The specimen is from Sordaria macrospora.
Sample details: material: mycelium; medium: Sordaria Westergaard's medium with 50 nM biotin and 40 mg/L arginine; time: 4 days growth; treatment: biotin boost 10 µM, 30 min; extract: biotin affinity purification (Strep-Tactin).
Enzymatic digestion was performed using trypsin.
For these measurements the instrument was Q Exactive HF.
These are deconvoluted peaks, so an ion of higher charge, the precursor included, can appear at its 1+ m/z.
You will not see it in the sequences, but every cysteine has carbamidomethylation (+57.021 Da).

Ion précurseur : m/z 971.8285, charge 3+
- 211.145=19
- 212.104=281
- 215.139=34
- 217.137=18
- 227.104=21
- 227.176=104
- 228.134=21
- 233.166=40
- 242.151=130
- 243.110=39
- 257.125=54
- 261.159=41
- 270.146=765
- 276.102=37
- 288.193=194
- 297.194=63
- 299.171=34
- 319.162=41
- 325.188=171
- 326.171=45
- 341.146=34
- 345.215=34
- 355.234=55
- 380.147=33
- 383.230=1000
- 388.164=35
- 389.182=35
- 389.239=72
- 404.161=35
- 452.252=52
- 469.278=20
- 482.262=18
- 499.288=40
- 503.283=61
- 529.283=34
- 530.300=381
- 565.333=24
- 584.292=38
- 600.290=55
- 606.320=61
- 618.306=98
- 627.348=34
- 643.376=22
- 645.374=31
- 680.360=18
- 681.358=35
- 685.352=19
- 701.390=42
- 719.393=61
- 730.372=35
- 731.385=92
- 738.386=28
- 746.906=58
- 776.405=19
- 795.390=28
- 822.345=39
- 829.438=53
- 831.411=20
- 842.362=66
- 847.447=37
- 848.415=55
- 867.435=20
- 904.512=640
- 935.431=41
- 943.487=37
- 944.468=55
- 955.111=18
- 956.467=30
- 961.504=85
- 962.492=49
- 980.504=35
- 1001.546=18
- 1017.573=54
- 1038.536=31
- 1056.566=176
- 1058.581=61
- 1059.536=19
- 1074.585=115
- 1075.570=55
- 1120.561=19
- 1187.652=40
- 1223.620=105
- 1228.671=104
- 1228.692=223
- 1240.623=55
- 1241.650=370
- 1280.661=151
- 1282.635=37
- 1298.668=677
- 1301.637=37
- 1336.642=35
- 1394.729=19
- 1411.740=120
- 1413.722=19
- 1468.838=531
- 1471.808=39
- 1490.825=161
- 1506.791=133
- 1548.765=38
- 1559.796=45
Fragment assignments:
  288.193 y2
  389.239 y3
  776.405 y6
  680.360 y11 2+
  227.176 b2
  606.320 b5
  719.393 b6
  847.447 b7
  961.504 b8
  1074.585 b9
  1187.652 b10
  499.288 y4-H2O
  627.348 y5-H2O
  701.390 b6-H2O
  829.438 b7-H2O
  943.487 b8-H2O
  944.468 b8-NH3
  1056.566 b9-H2O
Candidate: LLYDTLQNILM[+15.9949]GYDNQIIMQQTLK[+27.9949]
How sure: 0.40
Other contenders: other, 0.60